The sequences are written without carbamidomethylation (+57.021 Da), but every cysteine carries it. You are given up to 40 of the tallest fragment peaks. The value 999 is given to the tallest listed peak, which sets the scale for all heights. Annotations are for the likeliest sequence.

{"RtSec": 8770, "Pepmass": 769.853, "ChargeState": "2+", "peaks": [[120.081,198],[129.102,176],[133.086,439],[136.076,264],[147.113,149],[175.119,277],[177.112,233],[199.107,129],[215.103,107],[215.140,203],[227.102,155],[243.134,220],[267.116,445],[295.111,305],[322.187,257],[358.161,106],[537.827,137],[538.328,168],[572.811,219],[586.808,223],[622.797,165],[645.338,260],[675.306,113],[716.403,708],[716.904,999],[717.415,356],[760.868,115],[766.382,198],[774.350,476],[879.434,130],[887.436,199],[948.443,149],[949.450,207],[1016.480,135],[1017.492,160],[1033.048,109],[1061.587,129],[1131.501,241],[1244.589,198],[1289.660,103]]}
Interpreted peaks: 175.119 [y1], 322.187 [y2], 774.350 [y6], 887.436 [y7], 1016.480 [y8], 1131.501 [y9], 1244.589 [y10], 622.797 [y10^2+], 295.111 [b2], 267.116 [a2], 358.161 [int(LDE)], 120.081 [imm. F], 136.076 [imm. Y], 1017.492 [y8 13C]
Likeliest peptide: MYLDEIGHEEFR [0.99]
Modified residues: none; Monoisotopic mass: 1537.6871 Da; Explained intensity: 36%; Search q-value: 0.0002; Measured neutral mass: 1537.691 Da; Stretches of unproven order: M1-Y2, G7-E10

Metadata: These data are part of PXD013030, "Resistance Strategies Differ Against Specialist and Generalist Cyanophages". Protease for the digest: trypsin. Fragmentation by HCD; spectra measured on Q Exactive.